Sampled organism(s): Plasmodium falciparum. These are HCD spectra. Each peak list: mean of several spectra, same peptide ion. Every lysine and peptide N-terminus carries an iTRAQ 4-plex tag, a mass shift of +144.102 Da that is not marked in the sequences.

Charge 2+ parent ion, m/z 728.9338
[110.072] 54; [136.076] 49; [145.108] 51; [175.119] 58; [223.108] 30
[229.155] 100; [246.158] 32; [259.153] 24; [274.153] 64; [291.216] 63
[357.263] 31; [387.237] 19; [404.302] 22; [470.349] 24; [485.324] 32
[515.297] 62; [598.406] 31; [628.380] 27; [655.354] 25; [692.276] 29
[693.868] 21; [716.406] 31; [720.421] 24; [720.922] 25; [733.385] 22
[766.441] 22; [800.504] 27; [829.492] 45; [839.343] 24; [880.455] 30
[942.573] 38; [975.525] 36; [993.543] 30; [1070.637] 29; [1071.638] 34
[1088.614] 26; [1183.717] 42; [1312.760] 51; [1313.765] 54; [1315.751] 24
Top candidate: EIQLLNNISLR
Match probability: 0.99
PTMs: only the fixed ones | Explained intensity: 40% | Bonds covered: 6 of 10 | Stretches of unproven order: N6-L10
Peaks accounted for: whole tag 145.108, y1 175.119, a1 246.158, b1 274.153, b2 387.237, b3 515.297, b4 628.380, y6 716.406, precursor-NH3²⁺ 720.421, precursor-NH3²⁺ isotope 720.922, y7 829.492, y8 942.573, y9 1070.637, y9 isotope 1071.638, y10 1183.717